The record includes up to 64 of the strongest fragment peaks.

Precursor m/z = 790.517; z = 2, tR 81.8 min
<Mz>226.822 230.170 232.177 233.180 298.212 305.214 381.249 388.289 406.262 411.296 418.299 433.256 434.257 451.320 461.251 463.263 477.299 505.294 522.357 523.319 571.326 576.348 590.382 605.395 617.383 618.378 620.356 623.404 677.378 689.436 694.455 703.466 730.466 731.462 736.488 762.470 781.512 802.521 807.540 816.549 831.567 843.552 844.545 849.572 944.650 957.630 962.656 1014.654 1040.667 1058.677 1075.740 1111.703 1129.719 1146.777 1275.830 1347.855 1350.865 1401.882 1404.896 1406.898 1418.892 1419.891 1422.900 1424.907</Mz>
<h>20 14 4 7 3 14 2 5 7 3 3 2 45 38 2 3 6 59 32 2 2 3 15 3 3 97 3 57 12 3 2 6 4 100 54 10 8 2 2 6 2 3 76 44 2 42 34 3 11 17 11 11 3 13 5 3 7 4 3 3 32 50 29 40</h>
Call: [TMTpro]-EAIIILTAK[TMTpro], 0.99
Modified residues: a TMTpro tag on the N-terminus and a TMTpro tag on K9; Chemical formula: C61[13C]14H132N12[15N]4O19; Cleavages seen: 8 of 8; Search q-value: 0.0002; From protein: Uncharacterized protein (Bd1079, Q6MNZ3); Protein's organism: Bdellovibrio bacteriovorus; Stretches of unproven order: none
Annotation:
AII internal: 298.21
tag ion: 305.21
a(1): 406.26
AIII internal: 411.30
b(1): 434.26
y(1): 451.32
a(2): 477.30
b(2): 505.29
y(2): 522.36
a(3): 590.38
y(3)-H2O: 605.40
b(3): 618.38
y(3): 623.40
a(4): 703.47
b(4): 731.46
y(4): 736.49
prec-H2O++: 781.51
a(5): 816.55
y(5)-H2O: 831.57
b(5): 844.55
y(5): 849.57
y(6)-H2O: 944.65
b(6): 957.63
y(6): 962.66
b(7)-H2O: 1040.67
b(7): 1058.68
y(7): 1075.74
b(8)-H2O: 1111.70
b(8): 1129.72
y(8): 1146.78

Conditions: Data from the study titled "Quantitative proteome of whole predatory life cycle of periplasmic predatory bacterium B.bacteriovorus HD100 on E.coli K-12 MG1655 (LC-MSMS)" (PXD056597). The sample originates from Bdellovibrio bacteriovorus HD100. Conditions of this sample: strain: HD100 and K-12 MG1655; material: cell pellet; genotype: wild type; medium: Ca/HEPES buffer. The protease used was trypsin. For these measurements the instrument was Orbitrap Fusion Lumos.